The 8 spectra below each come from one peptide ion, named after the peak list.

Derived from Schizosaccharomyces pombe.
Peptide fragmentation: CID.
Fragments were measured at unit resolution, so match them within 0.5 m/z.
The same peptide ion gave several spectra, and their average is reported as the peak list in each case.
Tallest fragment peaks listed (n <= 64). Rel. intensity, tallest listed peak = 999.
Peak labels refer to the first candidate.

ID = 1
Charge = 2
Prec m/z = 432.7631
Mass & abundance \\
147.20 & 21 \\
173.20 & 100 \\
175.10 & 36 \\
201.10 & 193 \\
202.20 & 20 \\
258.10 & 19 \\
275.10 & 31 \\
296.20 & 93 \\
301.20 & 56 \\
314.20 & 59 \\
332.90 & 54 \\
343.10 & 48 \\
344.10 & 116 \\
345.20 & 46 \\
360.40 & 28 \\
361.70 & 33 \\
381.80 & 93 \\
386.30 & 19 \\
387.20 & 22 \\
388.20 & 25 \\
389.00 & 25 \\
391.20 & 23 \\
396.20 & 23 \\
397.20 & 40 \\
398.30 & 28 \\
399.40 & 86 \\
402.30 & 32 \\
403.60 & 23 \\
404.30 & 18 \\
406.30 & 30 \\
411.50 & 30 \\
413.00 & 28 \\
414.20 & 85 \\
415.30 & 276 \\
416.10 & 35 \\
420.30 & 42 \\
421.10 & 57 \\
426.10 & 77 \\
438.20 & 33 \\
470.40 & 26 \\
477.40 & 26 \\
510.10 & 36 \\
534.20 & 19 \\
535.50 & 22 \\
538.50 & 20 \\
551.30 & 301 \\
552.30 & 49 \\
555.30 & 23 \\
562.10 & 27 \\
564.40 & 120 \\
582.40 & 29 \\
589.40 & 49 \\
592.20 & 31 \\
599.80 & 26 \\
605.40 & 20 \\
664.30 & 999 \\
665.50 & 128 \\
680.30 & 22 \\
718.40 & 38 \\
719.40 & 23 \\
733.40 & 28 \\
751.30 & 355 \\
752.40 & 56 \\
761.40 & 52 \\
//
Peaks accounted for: y1 +K at 147.20, y2 +Q at 275.10, y3 +Y at 438.20, y4 +I at 551.30, y5 +L at 664.30, y6 +S at 751.30, b2 +IS at 201.10, b3 +L at 314.20, b6 +IYQ at 718.40, y2-NH3 at 258.10, y6-H2O at 733.40, b3-H2O at 296.20, a2 at 173.20, y4 13C at 552.30, b6 13C at 719.40, y6 13C at 752.40
Interpretation: ISLIYQK
Estimated confidence: 99%
Not ruled out: none in contention
PTMs: none
Bond coverage: 6 of 6
Organism: Schizosaccharomyces pombe

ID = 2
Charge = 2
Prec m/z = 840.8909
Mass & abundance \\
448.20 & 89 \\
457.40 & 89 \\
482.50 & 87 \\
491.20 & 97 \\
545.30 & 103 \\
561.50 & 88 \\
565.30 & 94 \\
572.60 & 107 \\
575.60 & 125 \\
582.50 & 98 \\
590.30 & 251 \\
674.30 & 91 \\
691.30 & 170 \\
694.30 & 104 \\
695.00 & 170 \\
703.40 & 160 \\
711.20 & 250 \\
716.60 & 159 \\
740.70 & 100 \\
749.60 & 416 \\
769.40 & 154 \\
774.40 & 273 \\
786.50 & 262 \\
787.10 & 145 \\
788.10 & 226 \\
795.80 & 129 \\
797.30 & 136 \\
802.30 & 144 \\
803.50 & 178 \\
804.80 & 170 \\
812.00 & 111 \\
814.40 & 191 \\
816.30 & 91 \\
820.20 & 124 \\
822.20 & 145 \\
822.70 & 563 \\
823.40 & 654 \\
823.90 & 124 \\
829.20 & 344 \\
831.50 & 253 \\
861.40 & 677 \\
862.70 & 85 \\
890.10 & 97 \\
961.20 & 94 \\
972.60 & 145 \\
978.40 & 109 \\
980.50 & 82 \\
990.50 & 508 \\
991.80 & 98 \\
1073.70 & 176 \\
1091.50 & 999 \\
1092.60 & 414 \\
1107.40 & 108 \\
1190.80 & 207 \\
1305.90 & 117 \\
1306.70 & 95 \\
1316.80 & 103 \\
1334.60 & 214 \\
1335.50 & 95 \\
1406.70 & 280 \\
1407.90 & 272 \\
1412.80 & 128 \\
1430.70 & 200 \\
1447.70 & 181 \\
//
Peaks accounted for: y6 at 703.40, y7 +A at 774.40, y8 +S at 861.40, y9 +E at 990.50, y10 +T at 1091.50, y13 +TDV at 1406.70, b4 at 491.20, b5 +V at 590.30, b6 +T at 691.30, b7 +E at 820.20, b9 +SA at 978.40, b12 +QEV at 1334.60, b13 +L at 1447.70, b6-NH3 at 674.30, b7-H2O at 802.30, b13-NH3 at 1430.70, y10 13C at 1092.60, b12 13C at 1335.50
Interpretation: NC[Carbamidomethyl]TDVTESAQEVLSK
Estimated confidence: 99%
Not ruled out: none in contention
PTMs: carbamidomethylation on C2
Bond coverage: 9 of 14
Organism: Schizosaccharomyces pombe

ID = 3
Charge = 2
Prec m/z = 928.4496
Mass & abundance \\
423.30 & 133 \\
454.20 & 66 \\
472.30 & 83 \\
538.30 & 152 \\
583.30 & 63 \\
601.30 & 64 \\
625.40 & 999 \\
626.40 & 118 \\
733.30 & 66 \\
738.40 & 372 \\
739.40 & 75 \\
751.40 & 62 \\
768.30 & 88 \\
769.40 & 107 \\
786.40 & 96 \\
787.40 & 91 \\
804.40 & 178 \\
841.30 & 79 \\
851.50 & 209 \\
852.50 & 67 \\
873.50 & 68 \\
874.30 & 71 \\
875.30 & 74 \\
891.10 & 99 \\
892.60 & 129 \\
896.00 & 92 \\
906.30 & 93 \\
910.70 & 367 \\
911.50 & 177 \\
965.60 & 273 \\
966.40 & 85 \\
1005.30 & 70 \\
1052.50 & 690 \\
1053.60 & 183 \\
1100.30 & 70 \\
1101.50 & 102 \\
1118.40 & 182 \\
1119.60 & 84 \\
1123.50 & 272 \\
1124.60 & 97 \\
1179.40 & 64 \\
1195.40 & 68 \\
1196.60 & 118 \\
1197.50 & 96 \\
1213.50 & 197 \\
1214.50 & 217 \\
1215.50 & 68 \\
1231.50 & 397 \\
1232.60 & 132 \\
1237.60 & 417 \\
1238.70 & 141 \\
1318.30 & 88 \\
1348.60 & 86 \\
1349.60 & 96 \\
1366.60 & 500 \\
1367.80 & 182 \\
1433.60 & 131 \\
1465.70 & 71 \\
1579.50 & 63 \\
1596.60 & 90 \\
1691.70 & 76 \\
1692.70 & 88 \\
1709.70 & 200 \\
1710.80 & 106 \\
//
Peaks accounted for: y3 +YLK at 423.30, y4 +D at 538.30, y5 +S at 625.40, y6 +I at 738.40, y7 +L at 851.50, y8 +N at 965.60, y9 +S at 1052.50, y10 +A at 1123.50, y11 +N at 1237.60, y12 +E at 1366.60, y13 +V at 1465.70, y15^2 +ES at 841.30, b7 at 733.30, b8 +A at 804.40, b10 +SN at 1005.30, b11 +L at 1118.40, b12 +I at 1231.50, b14 +SD at 1433.60, b15 +Y at 1596.60, b16 +L at 1709.70, y12-H2O at 1348.60, y12-NH3 at 1349.60, b5-H2O at 472.30, b6-H2O at 601.30, b9-NH3 at 874.30, b11-H2O at 1100.30, b11-NH3 at 1101.50, b12-H2O at 1213.50, b12-NH3 at 1214.50, b15-NH3 at 1579.50, b16-H2O at 1691.70, b16-NH3 at 1692.70, y5 13C at 626.40, y6 13C at 739.40, y7 13C at 852.50, y8 13C at 966.40, y9 13C at 1053.60, b11 13C at 1119.60, y10 13C at 1124.60, b12-NH3 13C at 1215.50, b12 13C at 1232.60, y11 13C at 1238.70, b16 13C at 1710.80
Interpretation: SSESVENASNLISDYLK
Estimated confidence: 99%
Not ruled out: none in contention
PTMs: none
Bond coverage: 14 of 16
Organism: Schizosaccharomyces pombe

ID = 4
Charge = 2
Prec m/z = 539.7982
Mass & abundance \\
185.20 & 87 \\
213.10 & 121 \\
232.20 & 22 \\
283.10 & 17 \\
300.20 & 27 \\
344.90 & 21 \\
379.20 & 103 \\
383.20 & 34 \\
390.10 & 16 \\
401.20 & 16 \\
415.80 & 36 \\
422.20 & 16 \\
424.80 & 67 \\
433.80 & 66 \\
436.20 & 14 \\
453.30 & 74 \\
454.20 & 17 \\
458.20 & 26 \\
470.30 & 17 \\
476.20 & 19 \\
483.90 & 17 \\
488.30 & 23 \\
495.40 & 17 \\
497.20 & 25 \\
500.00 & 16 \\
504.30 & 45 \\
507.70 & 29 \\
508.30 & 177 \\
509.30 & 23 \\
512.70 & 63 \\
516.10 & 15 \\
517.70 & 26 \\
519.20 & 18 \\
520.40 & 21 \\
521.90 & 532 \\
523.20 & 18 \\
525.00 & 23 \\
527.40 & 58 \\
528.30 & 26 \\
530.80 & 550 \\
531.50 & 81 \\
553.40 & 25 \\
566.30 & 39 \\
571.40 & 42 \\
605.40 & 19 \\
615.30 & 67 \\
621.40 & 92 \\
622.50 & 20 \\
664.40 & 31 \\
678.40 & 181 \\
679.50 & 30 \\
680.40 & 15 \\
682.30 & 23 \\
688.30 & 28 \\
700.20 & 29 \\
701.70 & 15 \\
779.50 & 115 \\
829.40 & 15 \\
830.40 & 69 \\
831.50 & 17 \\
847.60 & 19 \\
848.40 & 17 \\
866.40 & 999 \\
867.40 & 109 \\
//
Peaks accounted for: y2 +GR at 232.20, y3 +F at 379.20, y4 +E at 508.30, y5 +L at 621.40, y6 +G at 678.40, y7 +T at 779.50, y8 +S at 866.40, y8^2 at 433.80, b2 +LV at 213.10, b3 +S at 300.20, b5 +TG at 458.20, b6 +L at 571.40, b4-H2O at 383.20, b6-H2O at 553.40, a2 at 185.20, precursor-H2O^2 at 530.80, y4 13C at 509.30, y5 13C at 622.50, y6 13C at 679.50, y8 13C at 867.40
Interpretation: LVSTGLEFGR
Estimated confidence: 99%
Not ruled out: none in contention
PTMs: none
Bond coverage: 7 of 9
Organism: Schizosaccharomyces pombe

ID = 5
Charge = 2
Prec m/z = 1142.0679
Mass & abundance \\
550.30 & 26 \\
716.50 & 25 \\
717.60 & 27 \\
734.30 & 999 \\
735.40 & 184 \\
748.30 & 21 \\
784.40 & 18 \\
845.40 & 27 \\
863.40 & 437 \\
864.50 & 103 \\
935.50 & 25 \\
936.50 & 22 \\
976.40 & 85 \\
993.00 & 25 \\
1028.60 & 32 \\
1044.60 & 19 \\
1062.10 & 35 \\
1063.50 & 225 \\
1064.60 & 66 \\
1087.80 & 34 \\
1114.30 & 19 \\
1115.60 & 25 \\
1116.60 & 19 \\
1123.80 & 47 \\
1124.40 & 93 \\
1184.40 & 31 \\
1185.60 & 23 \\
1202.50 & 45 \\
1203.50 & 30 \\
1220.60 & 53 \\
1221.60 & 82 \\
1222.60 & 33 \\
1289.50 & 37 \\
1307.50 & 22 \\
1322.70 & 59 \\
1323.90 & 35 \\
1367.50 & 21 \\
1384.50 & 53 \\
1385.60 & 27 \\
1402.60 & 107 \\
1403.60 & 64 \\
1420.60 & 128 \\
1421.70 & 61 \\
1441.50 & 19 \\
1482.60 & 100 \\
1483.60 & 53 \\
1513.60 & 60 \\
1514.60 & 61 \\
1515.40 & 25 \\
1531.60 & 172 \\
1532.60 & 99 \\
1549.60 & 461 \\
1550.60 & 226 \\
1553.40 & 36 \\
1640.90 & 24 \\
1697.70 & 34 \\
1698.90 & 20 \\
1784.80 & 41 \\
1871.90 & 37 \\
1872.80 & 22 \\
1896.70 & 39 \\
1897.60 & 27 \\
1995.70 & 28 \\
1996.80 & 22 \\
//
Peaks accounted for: y4 at 550.30, y6 +PS at 734.30, y7 +E at 863.40, y8 +L at 976.40, y9 +S at 1063.50, y11 +SA at 1221.60, y12 +T at 1322.70, y13 +C[Carbamidomethyl] at 1482.60, y16 +GSA at 1697.70, y17 +S at 1784.80, y18 +S at 1871.90, y19^2 +L at 993.00, y20^2 +A at 1028.60, b13 at 1220.60, b14 +S at 1307.50, b15 +L at 1420.60, b16 +E at 1549.60, b19 +PSY at 1896.70, y7-H2O at 845.40, b9-NH3 at 784.40, b13-H2O at 1202.50, b14-H2O at 1289.50, b15-H2O at 1402.60, b16-H2O at 1531.60, y6 13C at 735.40, y7 13C at 864.50, y9 13C at 1064.60, y11 13C at 1222.60, b15 13C at 1421.70, y13 13C at 1483.60, b16 13C at 1550.60, y18 13C at 1872.80, b19 13C at 1897.60
Interpretation: NIALSSGSAC[Carbamidomethyl]TSASLEPSYVLR
Estimated confidence: 99%
Not ruled out: none in contention
PTMs: carbamidomethylation on C10
Bond coverage: 14 of 21
Organism: Schizosaccharomyces pombe

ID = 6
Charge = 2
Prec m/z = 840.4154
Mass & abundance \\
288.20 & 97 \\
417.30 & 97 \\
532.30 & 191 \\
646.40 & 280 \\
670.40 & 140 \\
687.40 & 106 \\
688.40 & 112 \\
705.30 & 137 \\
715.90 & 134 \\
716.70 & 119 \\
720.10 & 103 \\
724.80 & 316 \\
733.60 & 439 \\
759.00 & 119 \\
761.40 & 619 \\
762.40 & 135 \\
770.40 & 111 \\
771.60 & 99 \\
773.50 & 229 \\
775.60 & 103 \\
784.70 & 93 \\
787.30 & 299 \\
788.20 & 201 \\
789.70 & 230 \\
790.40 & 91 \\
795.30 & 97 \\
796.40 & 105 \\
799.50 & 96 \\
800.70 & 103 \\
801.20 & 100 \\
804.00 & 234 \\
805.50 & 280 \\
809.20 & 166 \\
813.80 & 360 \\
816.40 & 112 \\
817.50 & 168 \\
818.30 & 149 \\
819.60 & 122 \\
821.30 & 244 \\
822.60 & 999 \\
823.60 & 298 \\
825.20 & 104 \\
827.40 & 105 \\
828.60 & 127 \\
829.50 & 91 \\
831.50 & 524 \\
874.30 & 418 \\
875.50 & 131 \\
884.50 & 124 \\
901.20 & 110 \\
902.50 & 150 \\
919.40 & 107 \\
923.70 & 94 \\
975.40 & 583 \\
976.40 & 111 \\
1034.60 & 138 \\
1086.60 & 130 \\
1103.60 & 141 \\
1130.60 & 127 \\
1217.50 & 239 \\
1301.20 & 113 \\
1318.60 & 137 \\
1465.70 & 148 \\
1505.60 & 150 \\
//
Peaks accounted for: y2 +LR at 288.20, y3 +E at 417.30, y4 +D at 532.30, y5 +N at 646.40, y6 +D at 761.40, y7 +L at 874.30, y8 +T at 975.40, y9 +Q at 1103.60, y10 +N at 1217.50, y11 +T at 1318.60, y12 +F at 1465.70, y12^2 at 733.60, b6 at 705.30, b8 +TL at 919.40, b9 +D at 1034.60, b13 at 1505.60, b6-H2O at 687.40, b6-NH3 at 688.40, b8-NH3 at 902.50, b10-H2O at 1130.60, precursor-H2O^2 at 831.50, y6 13C at 762.40, y8 13C at 976.40
Interpretation: ITFTNQTLDNDELR
Estimated confidence: 99%
Not ruled out: none in contention
PTMs: none
Bond coverage: 12 of 13
Organism: Schizosaccharomyces pombe

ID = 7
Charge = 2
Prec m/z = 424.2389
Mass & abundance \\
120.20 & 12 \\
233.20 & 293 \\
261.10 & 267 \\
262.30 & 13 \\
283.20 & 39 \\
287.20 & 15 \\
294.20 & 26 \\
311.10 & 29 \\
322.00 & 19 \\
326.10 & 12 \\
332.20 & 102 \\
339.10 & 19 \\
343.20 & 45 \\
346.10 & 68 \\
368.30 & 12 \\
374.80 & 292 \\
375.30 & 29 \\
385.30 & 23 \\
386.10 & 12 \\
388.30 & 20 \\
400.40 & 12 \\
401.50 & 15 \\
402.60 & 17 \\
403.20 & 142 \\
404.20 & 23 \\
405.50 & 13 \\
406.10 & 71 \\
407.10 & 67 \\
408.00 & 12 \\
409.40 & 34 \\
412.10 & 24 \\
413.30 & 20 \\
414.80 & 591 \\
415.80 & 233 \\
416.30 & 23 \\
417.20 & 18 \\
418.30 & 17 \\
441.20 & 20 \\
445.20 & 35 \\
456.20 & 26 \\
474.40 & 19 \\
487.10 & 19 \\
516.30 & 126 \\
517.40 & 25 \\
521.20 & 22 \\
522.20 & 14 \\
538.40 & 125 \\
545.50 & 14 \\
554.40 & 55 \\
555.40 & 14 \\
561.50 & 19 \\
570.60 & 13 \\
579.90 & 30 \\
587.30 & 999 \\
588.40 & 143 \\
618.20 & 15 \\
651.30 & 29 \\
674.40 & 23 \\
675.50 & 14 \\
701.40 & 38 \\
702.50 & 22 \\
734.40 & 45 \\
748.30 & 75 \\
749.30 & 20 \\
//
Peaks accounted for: y2 +NK at 261.10, y4 +AL at 445.20, y5 +A at 516.30, b2 +MT at 233.20, b3 +V at 332.20, b4 +A at 403.20, b6 +AL at 587.30, b7 +N at 701.40, b4-H2O at 385.30, b5-H2O at 456.20, precursor-H2O^2 at 414.80, b4 13C at 404.20, y5 13C at 517.40, b6 13C at 588.40, b7 13C at 702.50
Interpretation: MTVAALNK
Estimated confidence: 95%
Not ruled out: none in contention
PTMs: none
Bond coverage: 5 of 7
Organism: Schizosaccharomyces pombe

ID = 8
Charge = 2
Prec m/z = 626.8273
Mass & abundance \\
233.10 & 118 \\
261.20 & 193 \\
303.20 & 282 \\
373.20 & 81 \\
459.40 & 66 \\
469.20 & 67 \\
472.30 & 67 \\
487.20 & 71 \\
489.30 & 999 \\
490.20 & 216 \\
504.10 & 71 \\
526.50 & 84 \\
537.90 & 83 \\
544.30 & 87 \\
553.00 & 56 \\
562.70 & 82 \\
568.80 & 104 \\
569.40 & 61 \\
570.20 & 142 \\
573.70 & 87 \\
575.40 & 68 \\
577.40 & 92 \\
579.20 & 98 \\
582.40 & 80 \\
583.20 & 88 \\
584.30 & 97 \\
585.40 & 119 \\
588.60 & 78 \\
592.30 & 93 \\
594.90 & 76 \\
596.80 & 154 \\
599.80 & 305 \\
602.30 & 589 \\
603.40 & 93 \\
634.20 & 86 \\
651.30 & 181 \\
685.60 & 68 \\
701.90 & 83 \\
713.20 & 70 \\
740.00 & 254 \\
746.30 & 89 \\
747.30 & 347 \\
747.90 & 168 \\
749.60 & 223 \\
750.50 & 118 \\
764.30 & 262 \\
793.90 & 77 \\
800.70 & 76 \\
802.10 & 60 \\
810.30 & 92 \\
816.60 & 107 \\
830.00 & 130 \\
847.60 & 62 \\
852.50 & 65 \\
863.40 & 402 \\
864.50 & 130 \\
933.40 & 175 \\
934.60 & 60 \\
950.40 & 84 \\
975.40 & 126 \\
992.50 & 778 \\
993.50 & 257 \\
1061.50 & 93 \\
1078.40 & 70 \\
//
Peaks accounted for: y2 +QR at 303.20, y3 +W at 489.30, y4 +L at 602.30, y6 +NF at 863.40, y7 +E at 992.50, y8^2 +F at 570.20, b2 +LF at 261.20, b4 +EN at 504.10, b5 +F at 651.30, b6 +L at 764.30, b7 +W at 950.40, b8 +Q at 1078.40, y3-NH3 at 472.30, b4-NH3 at 487.20, b5-NH3 at 634.20, b6-H2O at 746.30, b6-NH3 at 747.30, b7-NH3 at 933.40, b8-NH3 at 1061.50, a2 at 233.10, y3 13C at 490.20, y4 13C at 603.40, y6 13C at 864.50, b7-NH3 13C at 934.60, y7 13C at 993.50
Interpretation: LFENFLWQR
Estimated confidence: 99%
Not ruled out: none in contention
PTMs: none
Bond coverage: 8 of 8
Organism: Schizosaccharomyces pombe